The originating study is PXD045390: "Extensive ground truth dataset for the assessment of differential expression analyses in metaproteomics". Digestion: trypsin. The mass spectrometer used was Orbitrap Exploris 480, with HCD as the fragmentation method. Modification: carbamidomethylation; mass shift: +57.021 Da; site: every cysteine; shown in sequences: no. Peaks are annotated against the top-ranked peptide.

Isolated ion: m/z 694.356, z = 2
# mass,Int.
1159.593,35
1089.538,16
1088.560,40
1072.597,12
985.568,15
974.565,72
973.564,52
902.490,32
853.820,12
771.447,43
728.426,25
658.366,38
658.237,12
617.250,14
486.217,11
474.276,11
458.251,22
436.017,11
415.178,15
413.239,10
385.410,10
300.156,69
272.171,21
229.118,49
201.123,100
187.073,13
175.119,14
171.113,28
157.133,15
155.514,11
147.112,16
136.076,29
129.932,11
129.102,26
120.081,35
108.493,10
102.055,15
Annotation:
m/z 175.119: y1
m/z 272.171: y2
m/z 458.251: y3
m/z 658.366: y5
m/z 771.447: y6
m/z 902.490: y7
m/z 1088.560: y9
m/z 1159.593: y10
m/z 229.118: b2
m/z 300.156: b3
m/z 415.178: b4
m/z 486.217: b5
m/z 201.123: a2
m/z 187.073: int(AD)
Sequences that fit:
1) DIADAMISLWPR, confident
Formula: C62H98N16O18S
Monoisotopic mass: 1386.6966 Da
Explained intensity: 52%
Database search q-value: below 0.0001
Order not fixed by the main ion series: D1-I2, S8-L9